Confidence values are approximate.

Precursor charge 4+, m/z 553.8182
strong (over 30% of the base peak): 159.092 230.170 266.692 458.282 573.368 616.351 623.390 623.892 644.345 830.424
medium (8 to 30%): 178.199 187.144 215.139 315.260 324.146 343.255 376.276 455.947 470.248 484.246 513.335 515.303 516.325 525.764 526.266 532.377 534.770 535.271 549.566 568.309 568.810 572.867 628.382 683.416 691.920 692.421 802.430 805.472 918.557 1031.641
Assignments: 159.09 imm W; 187.14 int. TI-CO; 215.14 int. TI; 230.17 cleaved tag; 266.69 y2(2+); 315.26 a1; 324.15 int. WH; 343.26 b1; 458.28 b2; 484.25 b6(2+); 515.30 b3; 516.33 y7(2+); 525.76 b7-H2O(2+); 526.27 b7-H2O(2+) isotope; 532.38 y2; 534.77 b7(2+); 535.27 b7(2+) isotope; 549.57 precursor-NH3(4+); 572.87 y8(2+); 573.37 y8(2+) isotope; 616.35 a4; 623.39 y9(2+); 623.89 y9(2+) isotope; 644.35 b4; 691.92 y10(2+); 692.42 y10(2+) isotope; 802.43 a5; 805.47 y5; 830.42 b5; 918.56 y6; 1031.64 y7
Shortlist:
#1 (+229.16)-IN(+0.98)GEWHTIILASDK(+229.16)R (prob. 99%)
Modifications: a TMT 6/10/11-plex tag on the N-terminus, deamidation on N2 and a TMT 6/10/11-plex tag on K14
Mass error: +0.9 ppm
Bonds covered: 11 of 14
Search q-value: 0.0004
Residues whose order the peaks leave open: A11-D13, K14-R15

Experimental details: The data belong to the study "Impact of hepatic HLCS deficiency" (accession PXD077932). The sample was prepared from Mus musculus. The digestion used trypsin. The measurements used Orbitrap Fusion Lumos as the mass spectrometer and HCD for fragmentation.